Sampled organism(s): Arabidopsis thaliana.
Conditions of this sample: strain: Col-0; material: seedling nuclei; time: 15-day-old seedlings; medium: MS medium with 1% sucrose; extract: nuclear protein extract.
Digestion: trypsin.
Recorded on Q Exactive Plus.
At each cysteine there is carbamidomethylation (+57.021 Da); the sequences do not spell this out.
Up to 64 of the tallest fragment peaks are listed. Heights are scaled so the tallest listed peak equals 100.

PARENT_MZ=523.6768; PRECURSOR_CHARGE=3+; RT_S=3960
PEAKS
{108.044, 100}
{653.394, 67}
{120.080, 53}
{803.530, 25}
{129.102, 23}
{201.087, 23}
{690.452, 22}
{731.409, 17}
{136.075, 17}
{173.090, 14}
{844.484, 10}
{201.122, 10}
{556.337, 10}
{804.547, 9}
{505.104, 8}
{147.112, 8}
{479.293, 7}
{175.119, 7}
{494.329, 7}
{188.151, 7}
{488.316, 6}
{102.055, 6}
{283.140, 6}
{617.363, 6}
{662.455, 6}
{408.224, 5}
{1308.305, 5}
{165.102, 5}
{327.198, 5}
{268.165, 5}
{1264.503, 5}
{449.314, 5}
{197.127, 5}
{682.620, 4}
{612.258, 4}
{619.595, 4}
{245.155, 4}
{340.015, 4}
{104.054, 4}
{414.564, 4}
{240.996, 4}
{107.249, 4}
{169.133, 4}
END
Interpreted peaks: 147.112 is y1+, 556.337 is y5+, 653.394 is y6+, 327.198 is y6++, 690.452 is b7+, 803.530 is b8+, 129.102 is y1-H2O+, 488.316 is y9-NH3++, 662.455 is a7+, 268.165 is internal-IGP
Call: IPVIGPLLIPPVNVK [good, 90%]
Modifications: none; Molecular formula: C77H133N17O17; Monoisotopic mass: 1568.0065 Da; Mass error: +1.3 ppm; Measured neutral mass: 1568.009 Da